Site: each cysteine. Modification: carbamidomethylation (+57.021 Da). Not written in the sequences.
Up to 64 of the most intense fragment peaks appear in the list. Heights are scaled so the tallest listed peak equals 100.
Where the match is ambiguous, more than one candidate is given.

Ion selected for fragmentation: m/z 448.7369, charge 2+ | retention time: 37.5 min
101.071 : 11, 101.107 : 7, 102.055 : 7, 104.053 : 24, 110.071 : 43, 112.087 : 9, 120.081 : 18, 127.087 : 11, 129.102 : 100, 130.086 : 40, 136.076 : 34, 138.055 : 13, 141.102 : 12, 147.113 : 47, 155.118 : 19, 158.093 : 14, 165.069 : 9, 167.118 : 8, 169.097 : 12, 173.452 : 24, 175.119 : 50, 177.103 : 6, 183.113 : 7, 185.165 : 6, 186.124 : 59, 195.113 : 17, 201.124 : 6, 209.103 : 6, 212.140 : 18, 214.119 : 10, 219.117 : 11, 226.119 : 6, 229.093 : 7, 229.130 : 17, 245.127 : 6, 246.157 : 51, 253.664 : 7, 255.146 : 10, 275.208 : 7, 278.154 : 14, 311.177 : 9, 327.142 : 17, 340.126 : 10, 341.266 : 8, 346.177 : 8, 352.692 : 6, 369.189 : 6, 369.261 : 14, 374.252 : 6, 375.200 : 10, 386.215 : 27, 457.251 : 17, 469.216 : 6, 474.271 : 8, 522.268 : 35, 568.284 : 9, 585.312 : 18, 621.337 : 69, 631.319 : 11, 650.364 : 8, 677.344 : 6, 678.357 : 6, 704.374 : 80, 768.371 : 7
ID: KM[Oxidation]VFEAR (confidence 0.99)
Mods: oxidation on M2; Monoisotopic mass: 895.4586 Da; Precursor error: +0.8 ppm; Intensity explained: 36%; Backbone bonds with an ion: 6 of 6; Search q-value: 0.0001; Measured neutral mass: 895.459 Da; Order not shown by the fragments: none
Ion assignments:
704.374  y6-64
621.337  y5
246.157  y2
175.119  y1
522.268  b4
104.053  imm(M)
120.081  imm(F)
212.140  b2-64
229.130  y2-17
158.093  y1-17
375.200  b3
311.177  y5(2+)
112.087  imm(R-17)
102.055  imm(E)
768.371  y6
101.107  a1

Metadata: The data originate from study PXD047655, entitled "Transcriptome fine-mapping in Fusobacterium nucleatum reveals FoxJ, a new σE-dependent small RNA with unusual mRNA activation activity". Origin (species): Fusobacterium nucleatum subsp. nucleatum ATCC 23726. Sample details: strain: ATCC 23726; material: cells; genome: NZ_CP028109.1. The digest was prepared with trypsin. Measured on Orbitrap Fusion (HCD).